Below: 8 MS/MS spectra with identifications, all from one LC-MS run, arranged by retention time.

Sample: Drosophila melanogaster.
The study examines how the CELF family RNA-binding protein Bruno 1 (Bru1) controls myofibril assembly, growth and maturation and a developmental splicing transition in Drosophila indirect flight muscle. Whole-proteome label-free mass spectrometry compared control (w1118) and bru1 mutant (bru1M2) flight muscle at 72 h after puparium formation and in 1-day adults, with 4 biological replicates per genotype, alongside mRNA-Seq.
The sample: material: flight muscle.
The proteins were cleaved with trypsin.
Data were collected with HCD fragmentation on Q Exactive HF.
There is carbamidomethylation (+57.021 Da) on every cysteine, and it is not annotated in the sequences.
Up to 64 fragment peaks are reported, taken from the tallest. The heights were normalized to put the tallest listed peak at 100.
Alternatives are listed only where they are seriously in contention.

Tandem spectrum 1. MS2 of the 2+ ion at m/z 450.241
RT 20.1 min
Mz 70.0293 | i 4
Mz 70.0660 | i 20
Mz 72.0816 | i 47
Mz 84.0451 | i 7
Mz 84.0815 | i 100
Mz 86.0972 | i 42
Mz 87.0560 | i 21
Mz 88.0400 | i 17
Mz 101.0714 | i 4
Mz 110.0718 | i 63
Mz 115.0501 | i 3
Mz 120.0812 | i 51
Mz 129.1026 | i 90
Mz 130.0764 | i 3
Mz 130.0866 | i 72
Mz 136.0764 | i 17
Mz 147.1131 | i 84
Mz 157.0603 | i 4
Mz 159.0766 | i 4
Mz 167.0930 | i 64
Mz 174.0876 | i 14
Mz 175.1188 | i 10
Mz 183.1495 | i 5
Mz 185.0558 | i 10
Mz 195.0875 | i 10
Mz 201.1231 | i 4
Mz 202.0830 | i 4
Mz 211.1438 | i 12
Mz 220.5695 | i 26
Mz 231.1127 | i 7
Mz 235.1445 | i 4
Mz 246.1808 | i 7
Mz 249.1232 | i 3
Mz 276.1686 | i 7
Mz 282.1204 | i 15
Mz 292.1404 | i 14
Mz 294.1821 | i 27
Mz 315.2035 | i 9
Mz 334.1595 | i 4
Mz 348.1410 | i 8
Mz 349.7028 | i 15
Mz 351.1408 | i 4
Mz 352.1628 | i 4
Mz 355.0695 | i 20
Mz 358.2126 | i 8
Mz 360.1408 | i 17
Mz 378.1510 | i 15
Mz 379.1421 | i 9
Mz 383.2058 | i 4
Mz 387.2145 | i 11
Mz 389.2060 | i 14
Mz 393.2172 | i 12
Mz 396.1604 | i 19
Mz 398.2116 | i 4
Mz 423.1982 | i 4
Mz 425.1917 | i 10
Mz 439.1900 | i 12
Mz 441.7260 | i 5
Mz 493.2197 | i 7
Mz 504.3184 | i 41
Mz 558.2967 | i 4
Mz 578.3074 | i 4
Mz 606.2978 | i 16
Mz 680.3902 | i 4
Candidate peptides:
* GHNSPIFK (98%)
Identified fragments:
y1: 147.1131
y2: 294.1821
y4: 504.3184
b2: 195.0875
b4: 396.1604
b5: 493.2197
b6: 606.2978
y1-H2O: 129.1026
y1-NH3: 130.0866
y2-H2O: 276.1686
b4-H2O: 378.1510
b4-NH3: 379.1421
a2: 167.0930
a6: 578.3074
precursor-NH3(2+): 441.7260
internal NS-CO: 174.0876
internal PI-CO: 183.1495
internal NS: 202.0830
internal PI: 211.1438
internal PIF: 358.2126
imm. P: 70.0660
imm. K-NH3: 84.0815
imm. L/I: 86.0972
imm. N: 87.0560
imm. H: 110.0718
imm. F: 120.0812

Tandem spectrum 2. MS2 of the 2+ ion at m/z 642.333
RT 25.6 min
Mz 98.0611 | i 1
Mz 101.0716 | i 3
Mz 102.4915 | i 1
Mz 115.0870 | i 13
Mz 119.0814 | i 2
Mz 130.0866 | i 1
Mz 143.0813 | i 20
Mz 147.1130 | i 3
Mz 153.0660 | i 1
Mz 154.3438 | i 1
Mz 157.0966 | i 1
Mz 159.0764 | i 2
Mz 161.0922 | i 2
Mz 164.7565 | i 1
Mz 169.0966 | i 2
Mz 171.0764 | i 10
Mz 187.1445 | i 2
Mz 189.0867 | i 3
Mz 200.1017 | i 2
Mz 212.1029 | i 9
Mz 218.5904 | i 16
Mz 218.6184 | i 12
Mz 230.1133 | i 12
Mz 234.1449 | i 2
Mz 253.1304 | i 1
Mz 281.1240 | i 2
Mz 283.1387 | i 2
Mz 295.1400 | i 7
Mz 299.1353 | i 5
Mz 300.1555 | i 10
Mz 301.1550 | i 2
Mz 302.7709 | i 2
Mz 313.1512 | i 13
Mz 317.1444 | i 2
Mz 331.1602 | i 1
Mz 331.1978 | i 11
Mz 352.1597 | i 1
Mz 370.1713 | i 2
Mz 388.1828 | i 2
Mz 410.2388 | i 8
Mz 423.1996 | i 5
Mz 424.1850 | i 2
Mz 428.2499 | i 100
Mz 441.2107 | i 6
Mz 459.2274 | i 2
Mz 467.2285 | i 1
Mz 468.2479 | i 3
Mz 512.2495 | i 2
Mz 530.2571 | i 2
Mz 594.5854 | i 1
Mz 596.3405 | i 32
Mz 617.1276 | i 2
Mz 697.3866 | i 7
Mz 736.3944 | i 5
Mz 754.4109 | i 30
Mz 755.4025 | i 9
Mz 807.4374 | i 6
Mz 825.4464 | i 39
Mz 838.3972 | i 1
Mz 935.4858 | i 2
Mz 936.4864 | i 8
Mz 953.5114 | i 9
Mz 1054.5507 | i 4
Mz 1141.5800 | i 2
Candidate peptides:
* AASTQAGTPAPPSK (99%)
Identified fragments:
y1: 147.1130
y2: 234.1449
y3: 331.1978
y4: 428.2499
y6: 596.3405
y7: 697.3866
y8: 754.4109
y9: 825.4464
y10: 953.5114
y11: 1054.5507
y12: 1141.5800
b2: 143.0813
b3: 230.1133
b4: 331.1602
b6: 530.2571
y1-NH3: 130.0866
y4-H2O: 410.2388
y8-H2O: 736.3944
y9-H2O: 807.4374
y10-H2O: 935.4858
y10-NH3: 936.4864
y10-H2O(2+): 468.2479
b3-H2O: 212.1029
b4-H2O: 313.1512
b5-H2O: 441.2107
b6-H2O: 512.2495
b10-H2O: 838.3972
a2: 115.0870
internal AS: 159.0764
internal ST-CO: 161.0922
internal PA: 169.0966
internal ST-H2O: 171.0764
internal ST: 189.0867
internal QA: 200.1017
internal STQ-H2O: 299.1353
internal STQ: 317.1444
internal ASTQ: 388.1828
imm. Q: 101.0716

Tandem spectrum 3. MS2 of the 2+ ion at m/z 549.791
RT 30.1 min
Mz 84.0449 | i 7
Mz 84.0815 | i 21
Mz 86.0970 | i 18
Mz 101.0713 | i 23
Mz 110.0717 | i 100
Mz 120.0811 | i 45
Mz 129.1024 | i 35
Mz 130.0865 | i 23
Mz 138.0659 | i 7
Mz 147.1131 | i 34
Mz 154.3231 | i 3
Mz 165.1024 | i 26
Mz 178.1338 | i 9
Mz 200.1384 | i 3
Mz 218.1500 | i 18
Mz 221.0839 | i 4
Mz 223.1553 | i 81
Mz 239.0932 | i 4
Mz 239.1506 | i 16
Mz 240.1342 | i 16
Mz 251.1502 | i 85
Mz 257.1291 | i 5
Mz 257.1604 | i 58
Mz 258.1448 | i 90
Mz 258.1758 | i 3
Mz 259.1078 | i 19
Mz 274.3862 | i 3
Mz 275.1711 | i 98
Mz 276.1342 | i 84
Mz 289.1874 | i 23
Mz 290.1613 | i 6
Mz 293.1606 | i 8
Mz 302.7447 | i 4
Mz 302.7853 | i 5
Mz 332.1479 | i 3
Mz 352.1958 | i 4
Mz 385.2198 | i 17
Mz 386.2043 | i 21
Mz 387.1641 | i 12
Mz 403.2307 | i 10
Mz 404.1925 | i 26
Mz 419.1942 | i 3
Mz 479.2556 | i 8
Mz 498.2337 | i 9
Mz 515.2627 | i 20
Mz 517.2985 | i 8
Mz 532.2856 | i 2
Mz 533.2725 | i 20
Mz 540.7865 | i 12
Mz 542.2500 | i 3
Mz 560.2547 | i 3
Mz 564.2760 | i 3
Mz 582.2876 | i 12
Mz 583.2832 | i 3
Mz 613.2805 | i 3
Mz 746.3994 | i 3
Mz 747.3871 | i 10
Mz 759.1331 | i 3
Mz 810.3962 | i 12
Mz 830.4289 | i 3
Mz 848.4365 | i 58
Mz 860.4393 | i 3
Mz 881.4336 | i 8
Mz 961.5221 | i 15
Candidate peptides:
* HLTTEIDAAK (99%)
Identified fragments:
y1: 147.1131
y2: 218.1500
y3: 289.1874
y5: 517.2985
y7: 747.3871
y8: 848.4365
y9: 961.5221
b2: 251.1502
b3: 352.1958
b5: 582.2876
b7: 810.3962
b8: 881.4336
y1-H2O: 129.1024
y1-NH3: 130.0865
y2-H2O: 200.1384
y4-H2O: 386.2043
y8-H2O: 830.4289
b5-H2O: 564.2760
a2: 223.1553
precursor-H2O(2+): 540.7865
internal TTE: 332.1479
imm. E-H2O: 84.0449
imm. K-NH3: 84.0815
imm. L/I: 86.0970
imm. H: 110.0717

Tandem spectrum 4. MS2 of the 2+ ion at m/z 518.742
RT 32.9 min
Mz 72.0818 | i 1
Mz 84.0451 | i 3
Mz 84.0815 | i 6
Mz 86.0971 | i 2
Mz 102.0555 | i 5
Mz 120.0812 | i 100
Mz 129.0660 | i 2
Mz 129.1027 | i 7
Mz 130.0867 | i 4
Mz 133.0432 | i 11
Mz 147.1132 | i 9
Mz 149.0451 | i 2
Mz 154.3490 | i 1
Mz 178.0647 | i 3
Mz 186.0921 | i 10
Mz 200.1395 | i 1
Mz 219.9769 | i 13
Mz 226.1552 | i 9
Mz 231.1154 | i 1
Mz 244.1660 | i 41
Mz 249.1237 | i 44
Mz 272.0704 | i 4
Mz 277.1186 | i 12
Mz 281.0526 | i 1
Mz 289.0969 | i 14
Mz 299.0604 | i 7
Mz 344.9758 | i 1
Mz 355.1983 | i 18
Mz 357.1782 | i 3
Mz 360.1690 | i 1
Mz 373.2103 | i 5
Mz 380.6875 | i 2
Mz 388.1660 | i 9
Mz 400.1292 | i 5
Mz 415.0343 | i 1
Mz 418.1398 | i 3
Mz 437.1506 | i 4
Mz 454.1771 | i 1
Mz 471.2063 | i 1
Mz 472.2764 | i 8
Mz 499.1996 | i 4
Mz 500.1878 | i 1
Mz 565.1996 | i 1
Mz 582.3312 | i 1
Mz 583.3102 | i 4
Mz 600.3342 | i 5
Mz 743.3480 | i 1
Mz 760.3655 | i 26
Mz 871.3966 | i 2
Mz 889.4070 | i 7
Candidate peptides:
* FECQVEPK (99%)
Identified fragments:
y1: 147.1132
y2: 244.1660
y3: 373.2103
y4: 472.2764
y5: 600.3342
y6: 760.3655
y6(2+): 380.6875
y7: 889.4070
b2: 277.1186
b3: 437.1506
y1-H2O: 129.1027
y1-NH3: 130.0867
y2-H2O: 226.1552
y3-H2O: 355.1983
y5-H2O: 582.3312
y5-NH3: 583.3102
y6-NH3: 743.3480
y7-H2O: 871.3966
a2: 249.1237
internal CQ: 289.0969
internal QVE: 357.1782
internal CQV: 388.1660
internal ECQ-H2O: 400.1292
internal ECQ: 418.1398
imm. V: 72.0818
imm. E-H2O: 84.0451
imm. K-NH3: 84.0815
imm. E: 102.0555
imm. F: 120.0812
imm. C(cam): 133.0432

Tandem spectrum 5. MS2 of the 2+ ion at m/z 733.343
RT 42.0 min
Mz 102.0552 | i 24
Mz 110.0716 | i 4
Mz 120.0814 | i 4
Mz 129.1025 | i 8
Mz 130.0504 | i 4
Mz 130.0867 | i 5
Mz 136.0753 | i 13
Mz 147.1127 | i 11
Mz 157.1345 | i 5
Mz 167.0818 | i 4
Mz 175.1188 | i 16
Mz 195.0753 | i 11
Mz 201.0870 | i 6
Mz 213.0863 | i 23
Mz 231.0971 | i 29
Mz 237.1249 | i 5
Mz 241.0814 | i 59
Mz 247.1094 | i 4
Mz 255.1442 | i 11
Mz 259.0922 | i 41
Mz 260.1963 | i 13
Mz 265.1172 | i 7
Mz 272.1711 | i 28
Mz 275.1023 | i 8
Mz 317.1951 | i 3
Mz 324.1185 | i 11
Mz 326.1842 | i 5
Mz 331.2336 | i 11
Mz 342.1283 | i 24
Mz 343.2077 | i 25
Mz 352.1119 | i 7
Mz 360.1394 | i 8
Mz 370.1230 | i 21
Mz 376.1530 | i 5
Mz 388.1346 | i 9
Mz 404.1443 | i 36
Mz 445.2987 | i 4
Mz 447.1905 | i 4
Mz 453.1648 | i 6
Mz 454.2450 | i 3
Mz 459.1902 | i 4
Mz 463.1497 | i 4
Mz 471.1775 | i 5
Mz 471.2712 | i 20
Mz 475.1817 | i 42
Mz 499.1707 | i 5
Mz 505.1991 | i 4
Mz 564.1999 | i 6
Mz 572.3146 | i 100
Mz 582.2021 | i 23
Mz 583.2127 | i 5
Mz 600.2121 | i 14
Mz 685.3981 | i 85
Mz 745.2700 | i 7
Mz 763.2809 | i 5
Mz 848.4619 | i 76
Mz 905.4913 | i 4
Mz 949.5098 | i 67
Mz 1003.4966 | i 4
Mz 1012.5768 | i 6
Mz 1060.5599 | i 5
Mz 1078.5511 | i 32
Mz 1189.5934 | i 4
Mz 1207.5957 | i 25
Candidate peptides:
* EEEETYITQAPR (99%)
Identified fragments:
y1: 175.1188
y2: 272.1711
y3: 343.2077
y4: 471.2712
y5: 572.3146
y6: 685.3981
y7: 848.4619
y8: 949.5098
y9: 1078.5511
y10: 1207.5957
b2: 259.0922
b3: 388.1346
y2-NH3: 255.1442
y3-NH3: 326.1842
y4-NH3: 454.2450
y10-H2O: 1189.5934
b2-H2O: 241.0814
b3-H2O: 370.1230
b4-H2O: 499.1707
b5-H2O: 600.2121
b6-H2O: 763.2809
a1: 102.0552
a2: 231.0971
a3: 360.1394
internal TY-CO: 237.1249
internal TY-H2O: 247.1094
internal TY: 265.1172
imm. Y: 136.0753

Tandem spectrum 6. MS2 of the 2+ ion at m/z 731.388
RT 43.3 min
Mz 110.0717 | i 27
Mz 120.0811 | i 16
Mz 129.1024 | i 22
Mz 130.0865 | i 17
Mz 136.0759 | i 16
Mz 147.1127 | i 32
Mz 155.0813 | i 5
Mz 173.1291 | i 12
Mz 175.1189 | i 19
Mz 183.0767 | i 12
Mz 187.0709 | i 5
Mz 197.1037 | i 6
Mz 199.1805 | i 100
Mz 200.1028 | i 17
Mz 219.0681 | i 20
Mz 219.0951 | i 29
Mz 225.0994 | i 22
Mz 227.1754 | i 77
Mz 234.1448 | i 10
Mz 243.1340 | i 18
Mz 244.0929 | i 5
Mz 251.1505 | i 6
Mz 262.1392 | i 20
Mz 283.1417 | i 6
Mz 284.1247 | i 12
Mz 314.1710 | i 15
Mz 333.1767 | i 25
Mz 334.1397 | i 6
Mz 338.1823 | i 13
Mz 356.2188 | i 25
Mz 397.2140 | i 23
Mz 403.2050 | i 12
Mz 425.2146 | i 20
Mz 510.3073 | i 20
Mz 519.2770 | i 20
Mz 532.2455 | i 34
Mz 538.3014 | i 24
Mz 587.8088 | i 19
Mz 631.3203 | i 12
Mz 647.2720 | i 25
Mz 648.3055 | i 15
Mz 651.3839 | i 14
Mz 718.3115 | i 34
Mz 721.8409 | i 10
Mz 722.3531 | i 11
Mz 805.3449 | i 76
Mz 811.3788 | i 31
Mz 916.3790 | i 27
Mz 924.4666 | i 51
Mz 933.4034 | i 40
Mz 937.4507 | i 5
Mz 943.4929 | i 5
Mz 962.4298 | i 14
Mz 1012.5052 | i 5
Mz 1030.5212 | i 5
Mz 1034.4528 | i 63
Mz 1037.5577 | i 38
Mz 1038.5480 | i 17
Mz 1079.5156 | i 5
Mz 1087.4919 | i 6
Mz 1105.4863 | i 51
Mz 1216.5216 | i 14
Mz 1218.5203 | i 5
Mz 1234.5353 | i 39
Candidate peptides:
* VTSHLLYESVADK (90%)
Identified fragments:
y1: 147.1127
y2: 262.1392
y3: 333.1767
y5: 519.2770
y7: 811.3788
y8: 924.4666
y9: 1037.5577
y10(2+): 587.8088
y11(2+): 631.3203
b4: 425.2146
b5: 538.3014
b6: 651.3839
b8: 943.4929
b9: 1030.5212
y1-H2O: 129.1024
y1-NH3: 130.0865
b9-H2O: 1012.5052
a2: 173.1291
a5: 510.3073
internal SHL: 338.1823
imm. H: 110.0717
imm. Y: 136.0759
Further peaks fit a co-eluting peptide: LLEATQSADENNR, charge 2, m/z 730.85; its peaks: y1 175.1189, b2 227.1754, b3 356.2188, y3 403.2050, y4 532.2455, y5 647.2720, y6 718.3115, y7 805.3449, y8 933.4034, y9 1034.4528, y10 1105.4863, y11 1234.5353

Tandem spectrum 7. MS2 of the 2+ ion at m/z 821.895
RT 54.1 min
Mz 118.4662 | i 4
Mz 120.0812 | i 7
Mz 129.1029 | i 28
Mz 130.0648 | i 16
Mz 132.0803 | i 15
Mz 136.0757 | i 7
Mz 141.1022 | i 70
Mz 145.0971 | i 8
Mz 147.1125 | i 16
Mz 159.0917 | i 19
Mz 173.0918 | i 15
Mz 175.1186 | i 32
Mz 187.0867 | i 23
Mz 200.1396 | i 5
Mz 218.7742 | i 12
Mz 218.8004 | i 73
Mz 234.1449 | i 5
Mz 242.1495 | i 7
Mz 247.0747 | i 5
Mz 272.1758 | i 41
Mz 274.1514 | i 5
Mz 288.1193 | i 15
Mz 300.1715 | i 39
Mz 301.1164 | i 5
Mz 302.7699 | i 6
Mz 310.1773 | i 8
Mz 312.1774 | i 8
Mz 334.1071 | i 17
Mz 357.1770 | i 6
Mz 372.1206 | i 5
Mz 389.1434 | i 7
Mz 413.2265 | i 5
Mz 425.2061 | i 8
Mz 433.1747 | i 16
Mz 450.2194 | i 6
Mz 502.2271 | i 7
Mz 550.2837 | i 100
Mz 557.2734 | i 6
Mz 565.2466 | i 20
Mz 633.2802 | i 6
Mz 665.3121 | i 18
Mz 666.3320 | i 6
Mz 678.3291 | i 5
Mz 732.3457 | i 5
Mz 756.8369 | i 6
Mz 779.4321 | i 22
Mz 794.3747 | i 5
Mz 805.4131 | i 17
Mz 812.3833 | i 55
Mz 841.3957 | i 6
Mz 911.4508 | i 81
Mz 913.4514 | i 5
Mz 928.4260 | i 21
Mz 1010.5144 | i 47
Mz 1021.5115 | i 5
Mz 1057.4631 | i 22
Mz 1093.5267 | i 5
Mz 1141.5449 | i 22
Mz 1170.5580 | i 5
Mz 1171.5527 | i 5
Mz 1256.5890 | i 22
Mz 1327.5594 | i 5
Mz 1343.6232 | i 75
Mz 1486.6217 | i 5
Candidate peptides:
* LWSDMVVFDHTHR (99%)
Identified fragments:
y1: 175.1186
y2: 312.1774
y3: 413.2265
y4: 550.2837
y5: 665.3121
y6: 812.3833
y7: 911.4508
y8: 1010.5144
y9: 1141.5449
y10: 1256.5890
y11: 1343.6232
b2: 300.1715
b4: 502.2271
b5: 633.2802
b6: 732.3457
y6-H2O: 794.3747
y12-NH3(2+): 756.8369
a2: 272.1758
internal DM: 247.0747
internal SDM: 334.1071
internal WSD: 389.1434
internal SDMV: 433.1747
imm. F: 120.0812
imm. W: 159.0917

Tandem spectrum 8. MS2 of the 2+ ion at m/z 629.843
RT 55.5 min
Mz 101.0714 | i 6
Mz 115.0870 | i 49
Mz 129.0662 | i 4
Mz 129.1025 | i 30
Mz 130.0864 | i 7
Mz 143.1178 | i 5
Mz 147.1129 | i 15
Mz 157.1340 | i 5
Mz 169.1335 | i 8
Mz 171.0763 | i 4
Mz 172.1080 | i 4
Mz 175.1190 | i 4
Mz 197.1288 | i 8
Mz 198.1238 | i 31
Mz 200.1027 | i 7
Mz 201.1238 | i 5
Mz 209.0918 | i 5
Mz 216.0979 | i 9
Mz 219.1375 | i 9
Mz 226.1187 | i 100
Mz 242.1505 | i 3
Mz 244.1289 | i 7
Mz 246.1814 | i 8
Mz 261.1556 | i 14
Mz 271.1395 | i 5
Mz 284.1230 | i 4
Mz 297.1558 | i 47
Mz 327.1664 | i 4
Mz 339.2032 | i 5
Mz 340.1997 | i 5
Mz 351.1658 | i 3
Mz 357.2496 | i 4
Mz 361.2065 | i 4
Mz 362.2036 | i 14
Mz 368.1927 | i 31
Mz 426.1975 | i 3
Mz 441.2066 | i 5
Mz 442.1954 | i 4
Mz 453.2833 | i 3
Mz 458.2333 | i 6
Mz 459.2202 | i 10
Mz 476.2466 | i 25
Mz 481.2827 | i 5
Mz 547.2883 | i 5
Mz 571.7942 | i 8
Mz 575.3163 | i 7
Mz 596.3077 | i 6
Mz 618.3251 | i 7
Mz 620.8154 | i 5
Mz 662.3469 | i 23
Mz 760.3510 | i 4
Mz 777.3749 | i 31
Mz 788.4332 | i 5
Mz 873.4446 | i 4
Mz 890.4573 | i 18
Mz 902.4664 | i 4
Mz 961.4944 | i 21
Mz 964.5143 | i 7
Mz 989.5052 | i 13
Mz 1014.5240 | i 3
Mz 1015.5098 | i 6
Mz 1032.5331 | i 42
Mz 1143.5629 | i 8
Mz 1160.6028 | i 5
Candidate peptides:
* VGISNGLAWDVK (90%)
Identified fragments:
y1: 147.1129
y2: 246.1814
y3: 361.2065
y4: 547.2883
y5: 618.3251
y7: 788.4332
y8: 902.4664
y9: 989.5052
y1-NH3: 130.0864
y11-NH3(2+): 571.7942
b4-H2O: 339.2032
a2: 129.1025